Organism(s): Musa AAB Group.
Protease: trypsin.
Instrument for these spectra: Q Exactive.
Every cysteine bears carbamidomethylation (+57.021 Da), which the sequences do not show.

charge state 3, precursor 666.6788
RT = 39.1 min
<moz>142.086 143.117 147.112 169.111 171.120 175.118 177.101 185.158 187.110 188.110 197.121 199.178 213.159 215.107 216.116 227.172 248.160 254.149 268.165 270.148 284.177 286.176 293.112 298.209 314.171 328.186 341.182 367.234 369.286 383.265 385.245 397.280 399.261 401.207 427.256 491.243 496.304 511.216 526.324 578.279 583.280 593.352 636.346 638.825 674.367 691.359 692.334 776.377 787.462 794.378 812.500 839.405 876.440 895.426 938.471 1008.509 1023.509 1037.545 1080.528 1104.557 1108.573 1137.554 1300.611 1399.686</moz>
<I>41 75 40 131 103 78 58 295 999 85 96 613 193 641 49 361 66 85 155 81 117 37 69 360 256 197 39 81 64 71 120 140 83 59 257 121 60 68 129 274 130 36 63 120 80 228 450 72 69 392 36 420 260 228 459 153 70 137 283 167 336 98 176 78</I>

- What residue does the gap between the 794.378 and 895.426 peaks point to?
  The spacing comes out at 101.048. That corresponds to threonine (T), residue mass 101.048.

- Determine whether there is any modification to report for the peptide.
  No reportable modification.

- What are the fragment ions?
  147.112 is y1, 583.280 is y5, 794.378 is y7, 895.426 is y8, 1008.509 is y9, 1137.554 is y10, 1300.611 is y11, 1399.686 is y12, 314.171 is b3, 776.377 is y7-18, 187.110 is a2, 286.176 is a3, 385.245 is internal-VATI, 511.216 is internal-PNPSD

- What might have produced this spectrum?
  {"DVVATIVYEITPNPSDHK": "almost certain"}

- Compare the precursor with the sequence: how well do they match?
  A theoretical m/z of 666.6775 puts the error at +2.0 ppm.